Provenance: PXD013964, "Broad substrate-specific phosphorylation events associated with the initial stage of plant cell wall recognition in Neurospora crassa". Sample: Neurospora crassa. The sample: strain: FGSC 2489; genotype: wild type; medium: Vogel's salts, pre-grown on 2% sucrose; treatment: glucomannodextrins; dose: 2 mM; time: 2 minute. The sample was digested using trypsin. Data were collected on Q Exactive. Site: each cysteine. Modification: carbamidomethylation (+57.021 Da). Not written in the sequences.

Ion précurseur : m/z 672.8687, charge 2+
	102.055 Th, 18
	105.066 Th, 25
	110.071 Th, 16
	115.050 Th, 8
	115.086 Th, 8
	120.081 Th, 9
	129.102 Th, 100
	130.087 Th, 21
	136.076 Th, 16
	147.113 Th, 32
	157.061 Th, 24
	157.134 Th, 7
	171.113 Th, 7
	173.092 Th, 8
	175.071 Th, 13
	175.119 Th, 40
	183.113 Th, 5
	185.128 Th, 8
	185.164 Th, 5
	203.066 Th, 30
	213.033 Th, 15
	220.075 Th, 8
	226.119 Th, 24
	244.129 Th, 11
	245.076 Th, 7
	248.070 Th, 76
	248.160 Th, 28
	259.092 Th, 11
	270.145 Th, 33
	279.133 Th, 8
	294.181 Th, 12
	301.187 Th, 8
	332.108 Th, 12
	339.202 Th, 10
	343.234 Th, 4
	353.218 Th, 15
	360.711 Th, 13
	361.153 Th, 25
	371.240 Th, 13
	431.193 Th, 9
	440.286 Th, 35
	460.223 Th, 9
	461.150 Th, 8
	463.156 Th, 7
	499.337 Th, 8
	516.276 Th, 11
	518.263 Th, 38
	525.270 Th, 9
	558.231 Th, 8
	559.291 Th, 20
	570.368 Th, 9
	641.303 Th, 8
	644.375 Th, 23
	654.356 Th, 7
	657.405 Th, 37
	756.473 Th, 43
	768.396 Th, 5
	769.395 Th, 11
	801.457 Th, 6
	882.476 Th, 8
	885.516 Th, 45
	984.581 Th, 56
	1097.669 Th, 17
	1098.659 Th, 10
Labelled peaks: {"175.119": "y(1) +R", "371.240": "y(3) +PV", "499.337": "y(4) +K", "570.368": "y(5) +A", "657.405": "y(6) +S", "756.473": "y(7) +V", "885.516": "y(8) +E", "984.581": "y(9) +V", "1097.669": "y(10) +I", "248.070": "b(2) +SC", "361.153": "b(3) +I", "460.223": "b(4) +V", "220.075": "a(2)", "102.055": "imm(E)"}
Proposed peptide: SCIVEVSAKPVR
Estimated confidence: 0.99
Modified residues: only the fixed ones
Molecular formula: C57H101N17O18S
Explained intensity: 34%
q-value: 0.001
Protein's organism: Neurospora crassa
Measured neutral mass: 1343.723 Da
Order not shown by the fragments: S1-C2, P10-V11